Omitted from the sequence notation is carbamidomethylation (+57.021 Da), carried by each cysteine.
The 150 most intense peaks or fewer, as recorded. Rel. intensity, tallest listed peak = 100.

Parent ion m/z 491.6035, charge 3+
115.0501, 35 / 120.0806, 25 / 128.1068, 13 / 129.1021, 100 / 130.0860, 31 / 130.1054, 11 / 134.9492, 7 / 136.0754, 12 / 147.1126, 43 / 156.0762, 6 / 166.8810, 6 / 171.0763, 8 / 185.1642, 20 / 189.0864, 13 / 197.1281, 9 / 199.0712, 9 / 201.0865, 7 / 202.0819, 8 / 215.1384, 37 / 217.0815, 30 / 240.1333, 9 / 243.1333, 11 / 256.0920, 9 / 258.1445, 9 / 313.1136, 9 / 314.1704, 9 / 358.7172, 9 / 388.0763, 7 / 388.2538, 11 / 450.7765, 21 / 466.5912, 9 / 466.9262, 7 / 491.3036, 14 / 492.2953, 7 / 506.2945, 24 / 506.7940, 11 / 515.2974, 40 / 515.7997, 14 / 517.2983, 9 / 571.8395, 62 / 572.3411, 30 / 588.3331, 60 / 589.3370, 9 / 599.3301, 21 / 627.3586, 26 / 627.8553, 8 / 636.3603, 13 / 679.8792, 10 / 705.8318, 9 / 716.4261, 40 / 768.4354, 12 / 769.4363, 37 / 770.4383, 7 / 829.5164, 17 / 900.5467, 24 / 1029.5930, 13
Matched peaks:
y1-H2O: 129.10
y10++: 571.84
y5: 588.33
y1: 147.11
y9++: 515.30
y6: 716.43
int(EI-CO): 215.14
b2: 115.05
y1-NH3: 130.09
int(SE): 217.08
y10++ iso1: 572.34
y11-H2O++: 627.36
y8: 900.55
y9-H2O++: 506.29
y8++: 450.78
y7: 829.52
y9++ iso1: 515.80
y11++: 636.36
int(SE-CO): 189.09
y9: 1029.59
int(EI): 243.13
y3: 388.25
y1-H2O iso1: 130.11
y9-H2O++ iso1: 506.79
y12++: 679.88
y2-NH3: 258.14
int(IEA): 314.17
y4: 517.30
y5 iso1: 589.34
b4-H2O: 313.11
int(SE-H2O): 199.07
y6++: 358.72
b3: 202.08
y11-H2O++ iso1: 627.86
int(EA): 201.09
Peptide call: GGSEIEALKAELQK
Est. probability: 99%
Calculated monoisotopic mass: 1471.7882 Da
Precursor error: +0.3 ppm
Intensity explained: 76%
Bonds covered: 11 of 13
Observed mass: 1471.789 Da

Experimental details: Species of origin: Nautilia sp. PV-1. Sample details: strain: PV-1; material: cells; genome: NZ_CP026530. The sample was digested using trypsin. Acquired on Q Exactive HF.